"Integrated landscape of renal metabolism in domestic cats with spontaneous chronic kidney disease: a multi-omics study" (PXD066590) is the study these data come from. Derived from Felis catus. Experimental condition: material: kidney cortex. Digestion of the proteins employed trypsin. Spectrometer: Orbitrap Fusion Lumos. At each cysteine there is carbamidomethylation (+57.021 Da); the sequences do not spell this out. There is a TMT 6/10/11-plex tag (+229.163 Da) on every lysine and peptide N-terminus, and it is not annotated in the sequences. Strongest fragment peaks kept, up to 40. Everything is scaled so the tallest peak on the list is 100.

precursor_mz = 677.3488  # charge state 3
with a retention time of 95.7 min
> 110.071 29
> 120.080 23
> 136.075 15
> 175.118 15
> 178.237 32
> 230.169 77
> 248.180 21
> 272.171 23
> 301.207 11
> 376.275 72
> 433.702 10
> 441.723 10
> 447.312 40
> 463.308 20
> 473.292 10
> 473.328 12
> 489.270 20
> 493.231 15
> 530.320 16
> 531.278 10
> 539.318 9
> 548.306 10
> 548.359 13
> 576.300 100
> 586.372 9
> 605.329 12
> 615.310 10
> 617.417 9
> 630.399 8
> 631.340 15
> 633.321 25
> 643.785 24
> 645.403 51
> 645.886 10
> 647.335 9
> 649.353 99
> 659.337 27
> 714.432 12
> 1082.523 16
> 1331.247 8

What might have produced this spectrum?
WDHSQ[+0.9840]TWDVPTAK, strong

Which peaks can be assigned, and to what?
376.28 (y1+); 447.31 (y2+); 548.36 (y3+); 531.28 (b2+); 493.23 (b6++); 643.79 (b8++); 433.70 (b5-H2O++); 110.07 (immonium H); 230.17 (cleaved tag)